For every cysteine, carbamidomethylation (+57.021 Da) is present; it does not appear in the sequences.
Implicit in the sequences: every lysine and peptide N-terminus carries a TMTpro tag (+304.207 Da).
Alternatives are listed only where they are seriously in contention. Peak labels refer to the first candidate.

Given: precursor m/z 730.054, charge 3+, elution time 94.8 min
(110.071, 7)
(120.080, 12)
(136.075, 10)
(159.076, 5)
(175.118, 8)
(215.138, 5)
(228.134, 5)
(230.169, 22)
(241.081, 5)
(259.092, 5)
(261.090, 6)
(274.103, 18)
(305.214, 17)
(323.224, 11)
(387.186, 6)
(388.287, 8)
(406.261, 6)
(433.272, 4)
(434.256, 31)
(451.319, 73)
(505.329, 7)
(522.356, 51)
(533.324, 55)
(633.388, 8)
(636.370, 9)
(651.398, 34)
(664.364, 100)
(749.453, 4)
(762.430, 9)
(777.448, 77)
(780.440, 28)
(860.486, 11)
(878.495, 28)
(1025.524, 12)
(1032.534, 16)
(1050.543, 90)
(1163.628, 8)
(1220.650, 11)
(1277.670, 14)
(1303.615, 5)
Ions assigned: 451.32 y1, 522.36 y2, 651.40 y3, 780.44 y4, 1025.52 y7, 434.26 b1, 533.32 b2, 664.36 b3, 777.45 b4, 878.50 b5, 1050.54 b7, 1163.63 b8, 1220.65 b9, 1277.67 b10, 633.39 y3-H2O, 762.43 y4-H2O, 860.49 b5-H2O, 1032.53 b7-H2O, 406.26 a1, 505.33 a2, 636.37 a3, 749.45 a4, 159.08 int TG, 215.14 int LT, 228.13 int LGG, 241.08 int EE-H2O, 259.09 int EE, 261.09 int ME, 274.10 int TGD, 387.19 int LTGD, 305.21 whole tag
Suggested sequence: EVMLTGDLGGMEEAK (0.99)
Modifications: only the fixed ones
Formula: C81[13C]14H160N18[15N]4O31S2
Theoretical neutral mass: 2187.1412 Da
Share of listed intensity explained: 90%
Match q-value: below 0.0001
Protein match: Fibronectin type III domain-containing protein 3B (Fndc3b, Q6NWW9)
Residues: 1157-1171
Observed mass: 2187.140 Da
Order not fixed by the main ion series: G6-D7

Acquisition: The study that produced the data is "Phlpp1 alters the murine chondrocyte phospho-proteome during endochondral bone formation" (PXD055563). Species of origin: Mus musculus. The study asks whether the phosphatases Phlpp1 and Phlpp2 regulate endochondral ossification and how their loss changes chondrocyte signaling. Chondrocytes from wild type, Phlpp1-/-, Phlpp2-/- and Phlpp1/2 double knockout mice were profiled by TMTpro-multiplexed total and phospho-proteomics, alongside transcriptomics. Conditions of this sample: material: chondrocytes; extract: total protein (unenriched); fraction: 09. The enzyme used for digestion was trypsin. Run on Orbitrap Fusion Lumos.